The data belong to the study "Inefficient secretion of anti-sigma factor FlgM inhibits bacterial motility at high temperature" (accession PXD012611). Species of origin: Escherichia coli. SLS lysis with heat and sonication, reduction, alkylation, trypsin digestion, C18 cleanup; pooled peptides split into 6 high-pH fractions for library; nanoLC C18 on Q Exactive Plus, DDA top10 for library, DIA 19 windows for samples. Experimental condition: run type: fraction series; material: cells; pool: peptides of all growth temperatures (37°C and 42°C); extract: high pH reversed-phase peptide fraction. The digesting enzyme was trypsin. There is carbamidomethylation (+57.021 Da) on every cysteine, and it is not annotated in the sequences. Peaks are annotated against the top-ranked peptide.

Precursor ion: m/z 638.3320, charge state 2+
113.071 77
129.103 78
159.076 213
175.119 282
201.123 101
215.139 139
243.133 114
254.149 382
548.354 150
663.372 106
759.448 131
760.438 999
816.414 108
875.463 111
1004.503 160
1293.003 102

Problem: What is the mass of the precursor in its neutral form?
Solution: Take the m/z, subtract 1.00728, multiply what remains by 2, and you get 1274.649 Da.

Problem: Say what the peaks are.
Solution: y6 (760.438) | b3-H2O (254.149) | y1 (175.119) | b2 (159.076) | y8 (1004.503) | y4 (548.354) | TL internal (215.139) | LE internal (243.133) | y7 (875.463) | y5 (663.372)

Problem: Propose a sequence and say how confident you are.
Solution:
1) GTLEDPN[+0.9840]LFIR | high, 98%

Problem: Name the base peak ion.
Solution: You are looking at y6 at m/z 760.438, which corresponds to the last 6 residues (PNLFIR), charge 1+.

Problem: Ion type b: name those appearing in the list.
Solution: b2.

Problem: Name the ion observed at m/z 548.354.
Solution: m/z 548.354 represents y4, namely the last 4 residues (LFIR), charge 1+.